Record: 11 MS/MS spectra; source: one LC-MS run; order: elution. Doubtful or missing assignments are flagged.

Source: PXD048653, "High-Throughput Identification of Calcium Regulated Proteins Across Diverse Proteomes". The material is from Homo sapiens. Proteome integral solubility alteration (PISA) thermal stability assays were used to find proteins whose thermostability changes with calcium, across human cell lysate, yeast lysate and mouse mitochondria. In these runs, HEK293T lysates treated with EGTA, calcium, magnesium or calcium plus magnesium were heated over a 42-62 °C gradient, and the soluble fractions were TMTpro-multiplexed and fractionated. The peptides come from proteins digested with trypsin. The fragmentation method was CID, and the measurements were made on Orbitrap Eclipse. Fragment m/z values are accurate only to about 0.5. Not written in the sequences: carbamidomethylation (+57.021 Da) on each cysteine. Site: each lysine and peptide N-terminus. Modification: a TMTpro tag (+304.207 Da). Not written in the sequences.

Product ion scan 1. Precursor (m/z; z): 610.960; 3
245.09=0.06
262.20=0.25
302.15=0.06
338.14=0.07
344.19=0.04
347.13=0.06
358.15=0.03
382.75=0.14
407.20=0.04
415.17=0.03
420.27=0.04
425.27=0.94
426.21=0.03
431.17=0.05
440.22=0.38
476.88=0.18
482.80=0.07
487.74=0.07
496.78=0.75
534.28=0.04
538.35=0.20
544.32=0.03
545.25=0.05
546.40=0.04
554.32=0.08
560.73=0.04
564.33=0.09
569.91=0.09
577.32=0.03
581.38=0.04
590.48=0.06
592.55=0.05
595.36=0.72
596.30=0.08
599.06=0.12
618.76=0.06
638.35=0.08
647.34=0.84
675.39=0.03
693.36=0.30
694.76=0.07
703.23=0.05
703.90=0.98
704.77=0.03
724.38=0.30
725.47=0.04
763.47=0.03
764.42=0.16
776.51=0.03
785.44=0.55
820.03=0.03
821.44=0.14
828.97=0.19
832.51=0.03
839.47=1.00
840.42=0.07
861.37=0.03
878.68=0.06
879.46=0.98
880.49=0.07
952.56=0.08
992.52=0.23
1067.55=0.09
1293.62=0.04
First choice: N[+0.9840]GSEADIDEGLYSR, probability 98%
Labelled peaks: y2 at 262.20; y3 at 425.27; y4 at 538.35; y5 at 595.36; y6 at 724.38; y7 at 839.47; y8 at 952.56; y8^2 at 476.88; y9 at 1067.55; y9^2 at 534.28; y10^2 at 569.91; b3 at 564.33; b4 at 693.36; b5 at 764.42; b5^2 at 382.75; b6 at 879.46; b6^2 at 440.22; b7 at 992.52; b7^2 at 496.78; b8^2 at 554.32; b9^2 at 618.76; b10 at 1293.62; b10^2 at 647.34; b11^2 at 703.90; b12^2 at 785.44; b13^2 at 828.97; y3-18 at 407.20; y5-18 at 577.32; y7-18 at 821.44; b4-18 at 675.39; b6-18 at 861.37; b7-18^2 at 487.74; b8-18^2 at 545.25; b10-18^2 at 638.35; b12-18^2 at 776.51; b13-18^2 at 820.03; y3 13C at 426.21; y5 13C at 596.30; y6 13C at 725.47; y7 13C at 840.42; b6 13C at 880.49

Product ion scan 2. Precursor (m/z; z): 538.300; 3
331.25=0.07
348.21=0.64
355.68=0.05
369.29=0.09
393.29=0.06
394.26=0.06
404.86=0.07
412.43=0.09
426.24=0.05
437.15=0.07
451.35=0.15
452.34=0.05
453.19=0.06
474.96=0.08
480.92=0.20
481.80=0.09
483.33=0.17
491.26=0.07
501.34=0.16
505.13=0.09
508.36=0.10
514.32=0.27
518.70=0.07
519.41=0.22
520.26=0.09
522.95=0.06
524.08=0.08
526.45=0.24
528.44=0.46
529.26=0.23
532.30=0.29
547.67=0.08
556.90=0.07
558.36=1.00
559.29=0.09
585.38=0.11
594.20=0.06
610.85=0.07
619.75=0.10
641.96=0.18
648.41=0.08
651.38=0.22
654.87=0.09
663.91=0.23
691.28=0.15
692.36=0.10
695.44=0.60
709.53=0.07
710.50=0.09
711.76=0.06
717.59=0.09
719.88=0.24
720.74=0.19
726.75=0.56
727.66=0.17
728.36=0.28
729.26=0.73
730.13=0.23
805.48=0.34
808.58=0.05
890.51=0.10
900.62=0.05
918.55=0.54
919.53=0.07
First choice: AW[+31.9898]GPGLHGGIVGR, probability 85%
Labelled peaks: y3 at 331.25; y5 at 501.34; y6 at 558.36; y7 at 695.44; y8 at 808.58; y8^2 at 404.86; b3 at 651.38; b5 at 805.48; b6 at 918.55; b7^2 at 528.44; b8^2 at 556.90; b9^2 at 585.38; b10^2 at 641.96; b12^2 at 719.88; y5-18 at 483.33; b6-18 at 900.62; b7-18^2 at 519.41; y7^2 or a1 at 348.21; y6 13C at 559.29; b6 13C at 919.53

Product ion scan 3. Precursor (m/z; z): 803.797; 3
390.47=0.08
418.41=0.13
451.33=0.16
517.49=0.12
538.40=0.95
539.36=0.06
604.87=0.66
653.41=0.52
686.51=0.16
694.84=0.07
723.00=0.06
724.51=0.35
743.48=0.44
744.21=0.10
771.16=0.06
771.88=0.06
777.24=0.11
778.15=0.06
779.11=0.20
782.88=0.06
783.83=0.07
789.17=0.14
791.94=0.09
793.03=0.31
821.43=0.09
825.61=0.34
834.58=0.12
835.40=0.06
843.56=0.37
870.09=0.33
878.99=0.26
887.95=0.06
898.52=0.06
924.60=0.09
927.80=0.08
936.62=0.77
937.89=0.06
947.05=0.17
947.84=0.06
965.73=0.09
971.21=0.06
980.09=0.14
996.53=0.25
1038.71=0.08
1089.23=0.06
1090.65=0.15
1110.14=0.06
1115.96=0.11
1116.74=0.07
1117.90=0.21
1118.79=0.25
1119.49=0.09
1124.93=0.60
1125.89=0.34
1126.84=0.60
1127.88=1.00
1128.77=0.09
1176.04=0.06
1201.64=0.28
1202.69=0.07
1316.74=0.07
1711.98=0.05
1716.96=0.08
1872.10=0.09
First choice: IVSGKDYNVTAN[+0.9840]SK, probability 99%
Labelled peaks: y1 at 451.33; y2 at 538.40; y3 at 653.41; y4 at 724.51; y5 at 825.61; y6 at 924.60; y7 at 1038.71; y8 at 1201.64; y9 at 1316.74; y12^2 at 947.05; y13^2 at 996.53; b1 at 418.41; b2 at 517.49; b6^2 at 604.87; b7^2 at 686.51; b8^2 at 743.48; b9^2 at 793.03; b10^2 at 843.56; b11^2 at 878.99; b12 at 1872.10; b12^2 at 936.62; b13^2 at 980.09; b10-18^2 at 834.58; b11-18^2 at 870.09; b12-18^2 at 927.80; b13-18^2 at 971.21; a1 at 390.47; y2 13C at 539.36; y8 13C at 1202.69

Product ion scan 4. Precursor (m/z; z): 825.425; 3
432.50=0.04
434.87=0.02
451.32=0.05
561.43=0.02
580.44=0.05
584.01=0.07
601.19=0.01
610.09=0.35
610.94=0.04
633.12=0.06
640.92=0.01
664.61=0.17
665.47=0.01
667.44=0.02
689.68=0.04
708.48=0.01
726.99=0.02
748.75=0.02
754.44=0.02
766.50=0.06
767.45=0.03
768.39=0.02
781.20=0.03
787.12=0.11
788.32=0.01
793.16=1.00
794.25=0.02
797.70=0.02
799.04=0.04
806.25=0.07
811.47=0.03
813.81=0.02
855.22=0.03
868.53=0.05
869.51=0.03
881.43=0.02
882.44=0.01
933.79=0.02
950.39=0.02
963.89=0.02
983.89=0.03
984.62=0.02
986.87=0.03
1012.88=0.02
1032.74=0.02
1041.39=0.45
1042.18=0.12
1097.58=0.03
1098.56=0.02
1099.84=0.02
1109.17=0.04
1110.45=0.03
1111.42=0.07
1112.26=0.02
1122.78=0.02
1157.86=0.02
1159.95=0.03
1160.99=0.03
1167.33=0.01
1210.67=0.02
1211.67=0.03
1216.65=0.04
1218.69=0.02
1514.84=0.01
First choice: KGS[+79.9663]STDISEDWEK, probability 85%; alternatively KGSS[+79.9663]TDISEDWEK, probability 10%
Labelled peaks for the first candidate: y1 at 451.32; y2 at 580.44; y4 at 881.43; y6 at 1097.58; y7 at 1210.67; b6^2 at 633.12; b7^2 at 689.68; b10^2 at 855.22; b3-98^2 at 432.50; b6-98^2 at 584.01; b10-98^2 at 806.25; parent-98^3 at 793.16; y4 13C at 882.44; y6 13C at 1098.56

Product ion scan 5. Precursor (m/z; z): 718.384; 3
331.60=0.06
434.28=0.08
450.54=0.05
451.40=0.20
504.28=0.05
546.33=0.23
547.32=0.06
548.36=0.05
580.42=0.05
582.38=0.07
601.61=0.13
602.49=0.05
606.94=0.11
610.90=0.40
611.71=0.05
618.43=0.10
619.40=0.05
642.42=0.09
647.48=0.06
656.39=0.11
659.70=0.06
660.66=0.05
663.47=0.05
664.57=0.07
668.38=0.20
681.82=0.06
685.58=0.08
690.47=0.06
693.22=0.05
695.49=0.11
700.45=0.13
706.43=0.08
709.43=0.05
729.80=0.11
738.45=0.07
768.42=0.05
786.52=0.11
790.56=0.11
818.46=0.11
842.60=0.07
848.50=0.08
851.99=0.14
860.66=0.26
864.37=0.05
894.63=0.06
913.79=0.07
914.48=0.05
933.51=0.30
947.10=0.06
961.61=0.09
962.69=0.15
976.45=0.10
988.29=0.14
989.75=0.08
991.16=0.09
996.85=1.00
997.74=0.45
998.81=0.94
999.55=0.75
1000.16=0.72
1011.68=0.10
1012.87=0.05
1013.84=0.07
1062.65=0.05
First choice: unknown

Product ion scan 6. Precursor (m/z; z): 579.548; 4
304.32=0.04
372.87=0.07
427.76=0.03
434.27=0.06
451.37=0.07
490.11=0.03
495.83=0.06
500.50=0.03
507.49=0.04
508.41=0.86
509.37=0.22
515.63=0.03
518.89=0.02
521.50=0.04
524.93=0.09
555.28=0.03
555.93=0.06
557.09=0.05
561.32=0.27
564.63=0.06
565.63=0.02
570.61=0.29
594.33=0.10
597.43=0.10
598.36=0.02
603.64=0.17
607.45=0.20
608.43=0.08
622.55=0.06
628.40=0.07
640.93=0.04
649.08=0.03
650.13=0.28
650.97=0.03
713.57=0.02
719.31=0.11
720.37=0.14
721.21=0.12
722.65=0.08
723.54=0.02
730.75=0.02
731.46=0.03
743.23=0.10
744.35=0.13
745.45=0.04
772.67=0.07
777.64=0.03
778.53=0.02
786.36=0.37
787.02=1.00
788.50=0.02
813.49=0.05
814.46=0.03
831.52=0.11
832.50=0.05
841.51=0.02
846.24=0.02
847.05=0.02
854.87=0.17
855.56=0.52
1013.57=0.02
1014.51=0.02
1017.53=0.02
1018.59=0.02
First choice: no confident match

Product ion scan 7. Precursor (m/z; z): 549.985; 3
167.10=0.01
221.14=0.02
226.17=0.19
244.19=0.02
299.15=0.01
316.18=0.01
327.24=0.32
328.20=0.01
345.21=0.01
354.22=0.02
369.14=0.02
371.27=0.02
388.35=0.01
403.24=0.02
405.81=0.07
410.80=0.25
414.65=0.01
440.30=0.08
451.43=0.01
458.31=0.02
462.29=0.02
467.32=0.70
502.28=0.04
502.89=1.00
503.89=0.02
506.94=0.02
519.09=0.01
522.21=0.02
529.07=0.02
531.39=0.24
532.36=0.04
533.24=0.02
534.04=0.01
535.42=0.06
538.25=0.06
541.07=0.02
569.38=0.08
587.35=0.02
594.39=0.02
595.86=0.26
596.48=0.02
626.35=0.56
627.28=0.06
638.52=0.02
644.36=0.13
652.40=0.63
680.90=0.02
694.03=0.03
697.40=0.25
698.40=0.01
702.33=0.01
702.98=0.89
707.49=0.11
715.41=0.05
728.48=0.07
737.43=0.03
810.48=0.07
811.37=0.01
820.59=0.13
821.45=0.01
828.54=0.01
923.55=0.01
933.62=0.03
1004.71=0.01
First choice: TGMILLAGEITS[-18.0106]R, probability 70%; alternatively TGMILLAGEIT[-18.0106]SR, probability 20%
Labelled peaks for the first candidate: y2 at 244.19; y6 at 644.36; y7 at 715.41; b4 at 707.49; b5 at 820.59; b5^2 at 410.80; b6 at 933.62; b6^2 at 467.32; b7^2 at 502.89; b8^2 at 531.39; b9^2 at 595.86; b10^2 at 652.40; b11^2 at 702.98; b12^2 at 737.43; y2-18 at 226.17; y3-18 at 327.24; y4-18 at 440.30; y5-18 at 569.38; y7-18 at 697.40; y8-18 at 810.48; y8-18^2 at 405.81; y9-18^2 at 462.29; b11-18^2 at 694.03; b12-18^2 at 728.48; y7-18 13C at 698.40; y8-18 13C at 811.37; b5 13C at 821.45

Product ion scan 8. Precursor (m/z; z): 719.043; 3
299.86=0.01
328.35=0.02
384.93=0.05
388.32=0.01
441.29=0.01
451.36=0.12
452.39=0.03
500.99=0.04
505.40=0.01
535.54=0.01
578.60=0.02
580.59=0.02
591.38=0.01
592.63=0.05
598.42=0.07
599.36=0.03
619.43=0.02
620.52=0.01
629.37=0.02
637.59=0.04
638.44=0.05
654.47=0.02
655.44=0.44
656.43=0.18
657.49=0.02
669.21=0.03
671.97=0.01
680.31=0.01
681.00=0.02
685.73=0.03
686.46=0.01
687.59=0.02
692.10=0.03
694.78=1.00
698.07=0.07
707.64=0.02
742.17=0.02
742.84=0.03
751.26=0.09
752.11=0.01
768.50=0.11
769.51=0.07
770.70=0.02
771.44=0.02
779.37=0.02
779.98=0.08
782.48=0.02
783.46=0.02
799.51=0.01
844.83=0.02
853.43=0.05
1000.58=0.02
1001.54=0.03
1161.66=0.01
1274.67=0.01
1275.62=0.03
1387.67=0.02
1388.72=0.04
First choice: SLNYW[+31.9898]CNLLGM[+15.9949]K, probability 90%
Labelled peaks: y1 at 451.36; y2 at 598.42; y3 at 655.44; y4 at 768.50; y4^2 at 384.93; y8^2 at 687.59; b4 at 782.48; b5 at 1000.58; b7 at 1274.67; b8 at 1387.67; b8^2 at 694.78; b9^2 at 751.26; b10^2 at 779.37; y1 13C at 452.39; y2 13C at 599.36; y3 13C at 656.43

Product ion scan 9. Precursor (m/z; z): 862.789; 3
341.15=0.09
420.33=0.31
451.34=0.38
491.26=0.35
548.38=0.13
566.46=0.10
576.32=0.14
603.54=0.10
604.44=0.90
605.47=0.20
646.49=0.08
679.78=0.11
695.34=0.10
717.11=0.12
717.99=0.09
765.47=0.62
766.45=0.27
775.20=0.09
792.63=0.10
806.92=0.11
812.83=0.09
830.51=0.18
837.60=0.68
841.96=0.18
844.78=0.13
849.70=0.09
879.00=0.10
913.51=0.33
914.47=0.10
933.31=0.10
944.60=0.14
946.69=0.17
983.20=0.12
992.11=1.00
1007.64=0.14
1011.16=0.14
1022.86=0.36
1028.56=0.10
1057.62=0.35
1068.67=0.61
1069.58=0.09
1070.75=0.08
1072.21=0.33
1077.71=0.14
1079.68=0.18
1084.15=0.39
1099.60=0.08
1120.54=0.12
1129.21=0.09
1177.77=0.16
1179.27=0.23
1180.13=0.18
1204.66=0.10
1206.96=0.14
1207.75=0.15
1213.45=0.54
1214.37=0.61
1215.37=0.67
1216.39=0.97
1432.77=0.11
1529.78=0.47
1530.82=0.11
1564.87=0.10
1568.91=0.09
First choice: no reliable match

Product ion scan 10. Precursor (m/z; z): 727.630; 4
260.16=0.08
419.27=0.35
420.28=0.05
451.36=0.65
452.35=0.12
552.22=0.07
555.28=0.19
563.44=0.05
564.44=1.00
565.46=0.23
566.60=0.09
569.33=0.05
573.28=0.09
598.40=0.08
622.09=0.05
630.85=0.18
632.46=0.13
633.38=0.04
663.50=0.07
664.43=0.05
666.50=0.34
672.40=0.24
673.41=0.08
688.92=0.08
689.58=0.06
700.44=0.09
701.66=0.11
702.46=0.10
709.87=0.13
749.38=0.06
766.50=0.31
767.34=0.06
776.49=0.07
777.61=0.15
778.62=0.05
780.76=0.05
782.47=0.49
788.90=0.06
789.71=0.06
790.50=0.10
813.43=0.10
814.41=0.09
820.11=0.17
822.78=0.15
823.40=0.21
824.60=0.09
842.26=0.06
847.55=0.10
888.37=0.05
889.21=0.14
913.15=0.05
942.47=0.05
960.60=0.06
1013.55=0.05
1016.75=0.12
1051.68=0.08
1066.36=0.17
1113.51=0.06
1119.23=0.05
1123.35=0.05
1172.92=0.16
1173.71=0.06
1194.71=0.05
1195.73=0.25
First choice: NPGVGN[+0.9840]GDDEAAELMQQVNVLK, probability 80%
Labelled peaks: y1 at 451.36; y2 at 564.44; y3 at 663.50; y4 at 777.61; y8^2 at 632.46; y9^2 at 688.92; y11^2 at 788.90; y13^2 at 889.21; b1 at 419.27; b3 at 573.28; b4 at 672.40; b10^2 at 630.85; b11^2 at 666.50; b13^2 at 766.50; b14^2 at 822.78; b15^2 at 888.37; b17^2 at 1016.75; b18^2 at 1066.36; b20^2 at 1172.92; b3-18 at 555.28; b9-18 at 1113.51; b1 13C at 420.28; y1 13C at 452.35; y2 13C at 565.46; b4 13C at 673.41; y4 13C at 778.62

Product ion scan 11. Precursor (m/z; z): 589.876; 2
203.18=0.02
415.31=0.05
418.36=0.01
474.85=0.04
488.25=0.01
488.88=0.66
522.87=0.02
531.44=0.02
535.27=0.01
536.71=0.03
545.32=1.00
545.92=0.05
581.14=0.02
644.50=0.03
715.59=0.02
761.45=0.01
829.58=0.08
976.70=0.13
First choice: ILLANFLA, probability 90%
Labelled peaks: y2 at 203.18; y7 at 761.45; b1 at 418.36; b2 at 531.44; b3 at 644.50; b4 at 715.59; b5 at 829.58; b6 at 976.70; parent-18^2 at 581.14